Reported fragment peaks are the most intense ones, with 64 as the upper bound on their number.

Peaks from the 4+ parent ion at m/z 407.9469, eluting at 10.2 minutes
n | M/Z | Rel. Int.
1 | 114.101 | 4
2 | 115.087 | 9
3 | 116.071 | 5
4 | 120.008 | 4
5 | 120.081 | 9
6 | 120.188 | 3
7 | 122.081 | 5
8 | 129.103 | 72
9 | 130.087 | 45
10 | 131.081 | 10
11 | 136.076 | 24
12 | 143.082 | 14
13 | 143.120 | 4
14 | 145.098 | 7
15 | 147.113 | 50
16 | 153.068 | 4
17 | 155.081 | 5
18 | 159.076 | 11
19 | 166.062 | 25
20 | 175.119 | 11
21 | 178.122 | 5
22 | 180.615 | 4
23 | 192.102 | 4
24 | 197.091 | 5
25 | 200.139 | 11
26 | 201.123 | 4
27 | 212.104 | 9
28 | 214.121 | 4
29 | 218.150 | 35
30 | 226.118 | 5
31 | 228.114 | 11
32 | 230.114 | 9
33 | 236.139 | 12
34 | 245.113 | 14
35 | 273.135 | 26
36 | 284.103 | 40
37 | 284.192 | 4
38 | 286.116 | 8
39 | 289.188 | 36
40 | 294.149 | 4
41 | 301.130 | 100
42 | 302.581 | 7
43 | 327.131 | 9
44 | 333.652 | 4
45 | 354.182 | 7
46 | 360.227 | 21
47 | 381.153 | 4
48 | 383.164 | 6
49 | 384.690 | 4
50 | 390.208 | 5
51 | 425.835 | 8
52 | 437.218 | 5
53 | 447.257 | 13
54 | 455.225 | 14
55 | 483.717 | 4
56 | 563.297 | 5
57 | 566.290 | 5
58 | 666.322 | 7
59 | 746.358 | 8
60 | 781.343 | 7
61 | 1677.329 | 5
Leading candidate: YHPDKNPNDTSAAAK
How sure: 99%
Elemental formula: C69H105N21O25; Monoisotopic mass: 1627.7590 Da; Share of listed intensity explained: 67%; Cleavages seen: 6 of 14; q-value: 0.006; Source protein: Translocation protein SEC63, putative (PF3D7_1318800, Q8IEC8); Protein positions: 156-170; Protein's organism: Plasmodium falciparum
Explained peaks: 147.113 y1 | 218.150 y2 | 289.188 y3 | 145.098 y3(2+) | 360.227 y4 | 180.615 y4(2+) | 447.257 y5 | 301.130 b2 | 129.103 y1-H2O | 130.087 y1-NH3 | 200.139 y2-H2O | 201.123 y2-NH3 | 273.135 a2 | 115.087 internal-AA-CO | 131.081 internal-SA-CO | 143.082 internal-AA | 159.076 internal-SA | 212.104 internal-NP | 214.121 internal-AAA | 230.114 internal-SAA | 327.131 internal-PND | 455.225 internal-PDKN | 666.322 internal-PDKNPN | 136.076 Imm-Y

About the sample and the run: Organism: Plasmodium falciparum 3D7. Recorded for this sample: genotype: episomal PfRbx1-myc expression; treatment: Myc-Trap immunoprecipitation; extract: anti-Myc immunoprecipitate eluate. Protein digestion was performed with trypsin. Spectra were acquired by HCD fragmentation; the instrument was Q Exactive HF.